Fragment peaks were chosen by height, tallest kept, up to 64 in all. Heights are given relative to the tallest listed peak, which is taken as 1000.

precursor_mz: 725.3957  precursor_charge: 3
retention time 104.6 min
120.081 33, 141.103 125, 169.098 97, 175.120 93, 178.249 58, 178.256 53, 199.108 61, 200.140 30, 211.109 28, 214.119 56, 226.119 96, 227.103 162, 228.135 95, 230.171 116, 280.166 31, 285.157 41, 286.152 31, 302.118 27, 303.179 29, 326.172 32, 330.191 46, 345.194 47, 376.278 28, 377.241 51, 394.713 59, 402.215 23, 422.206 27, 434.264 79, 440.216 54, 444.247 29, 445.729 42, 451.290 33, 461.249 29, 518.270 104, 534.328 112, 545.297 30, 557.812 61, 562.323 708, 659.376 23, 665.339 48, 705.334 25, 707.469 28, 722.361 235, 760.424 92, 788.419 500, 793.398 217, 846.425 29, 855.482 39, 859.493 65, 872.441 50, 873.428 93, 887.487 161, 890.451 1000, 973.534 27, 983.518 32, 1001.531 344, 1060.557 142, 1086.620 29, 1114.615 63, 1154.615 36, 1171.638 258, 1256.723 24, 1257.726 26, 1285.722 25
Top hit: [TMT6plex]-FGQPEVNLGIPAGFGGTQR 99%
Modified residues: a TMT 6/10/11-plex tag on the N-terminus; Precursor error: +7.8 ppm; Explained intensity: 89%; Organism: Desulfitobacterium hafniense; Neutral mass: 2173.165 Da; Residues the ladder does not order: G16-T17
Fragment ions:
mz,ion
175.120,y1
303.179,y2
461.249,y4
518.270,y5
665.339,y6
722.361,y7
793.398,y8
890.451,y9
445.729,y9^2
1060.557,y11
377.241,b1
434.264,b2
562.323,b3
659.376,b4
788.419,b5
887.487,b6
1001.531,b7
1114.615,b8
1171.638,b9
286.152,y2-NH3
705.334,y7-NH3
872.441,y9-H2O
873.428,y9-NH3
545.297,b3-NH3
983.518,b7-H2O
1154.615,b9-NH3
534.328,a3
760.424,a5
859.493,a6
973.534,a7
1086.620,a8
141.103,int PA-CO
169.098,int PA
199.108,int PE-CO
200.140,int NL-CO
214.119,int VN
226.119,int QP
227.103,int PE
228.135,int NL
285.157,int NLG
326.172,int PEV
440.216,int PEVN
120.081,imm(F)
230.171,intact tag

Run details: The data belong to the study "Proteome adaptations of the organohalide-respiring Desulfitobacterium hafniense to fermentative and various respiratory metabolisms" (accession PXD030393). Taxon: Desulfitobacterium hafniense DCB-2. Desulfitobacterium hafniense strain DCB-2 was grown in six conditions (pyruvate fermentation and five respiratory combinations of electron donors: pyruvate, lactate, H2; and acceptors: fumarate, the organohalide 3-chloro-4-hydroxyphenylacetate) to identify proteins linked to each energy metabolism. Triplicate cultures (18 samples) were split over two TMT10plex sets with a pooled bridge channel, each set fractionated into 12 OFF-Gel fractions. The sample: strain: DCB-2; material: cells; extract: OFF-Gel peptide fraction; fraction: 07. Digestion was done with trypsin. For these measurements the instrument was Orbitrap Fusion Lumos and fragmentation was done by HCD.